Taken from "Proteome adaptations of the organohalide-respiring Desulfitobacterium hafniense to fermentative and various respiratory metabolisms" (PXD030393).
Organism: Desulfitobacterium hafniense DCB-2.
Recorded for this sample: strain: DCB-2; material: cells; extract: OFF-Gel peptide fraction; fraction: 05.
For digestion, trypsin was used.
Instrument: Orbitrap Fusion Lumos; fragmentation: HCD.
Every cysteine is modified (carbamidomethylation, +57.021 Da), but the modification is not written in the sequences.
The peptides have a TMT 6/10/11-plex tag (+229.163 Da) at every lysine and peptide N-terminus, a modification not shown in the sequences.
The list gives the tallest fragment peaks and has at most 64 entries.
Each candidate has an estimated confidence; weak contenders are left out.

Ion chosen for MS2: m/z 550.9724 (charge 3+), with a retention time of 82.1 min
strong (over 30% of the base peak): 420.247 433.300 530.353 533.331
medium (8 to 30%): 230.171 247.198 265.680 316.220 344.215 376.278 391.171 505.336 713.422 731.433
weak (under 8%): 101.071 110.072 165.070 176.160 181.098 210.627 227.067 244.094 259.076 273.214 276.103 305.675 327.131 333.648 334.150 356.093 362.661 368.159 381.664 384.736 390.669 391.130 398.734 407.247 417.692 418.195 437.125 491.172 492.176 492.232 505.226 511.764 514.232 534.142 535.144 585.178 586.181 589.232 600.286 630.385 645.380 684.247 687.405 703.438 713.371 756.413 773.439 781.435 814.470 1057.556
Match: W[Trp->Kynurenin]LPTM[Oxidation]QDPGK
Conf.: 0.90
Mods: oxidation to kynurenine on W1 and oxidation on M5 | Chemical formula: C68[13C]8H121N15[15N]2O21S | Monoisotopic mass: 1649.8853 Da | Bonds covered: 9 of 9 | Organism: Desulfitobacterium hafniense | Observed mass: 1649.895 Da | Residues whose order the peaks leave open: none
Annotated peaks: 376.278 -> y1, 433.300 -> y2, 530.353 -> y3, 265.680 -> y3^2+, 645.380 -> y4, 773.439 -> y5, 420.247 -> b1, 533.331 -> b2, 630.385 -> b3, 731.433 -> b4, 756.413 -> y5-17, 713.422 -> b4-18, 814.470 -> b5-64, 1057.556 -> b7-64, 505.336 -> a2, 703.438 -> a4, 244.094 -> int QD, 276.103 -> int M[Oxidation]Q, 391.130 -> int M[Oxidation]QD, 492.176 -> int TM[Oxidation]QD, 589.232 -> int PTM[Oxidation]QD, 101.071 -> immonium Q, 230.171 -> whole tag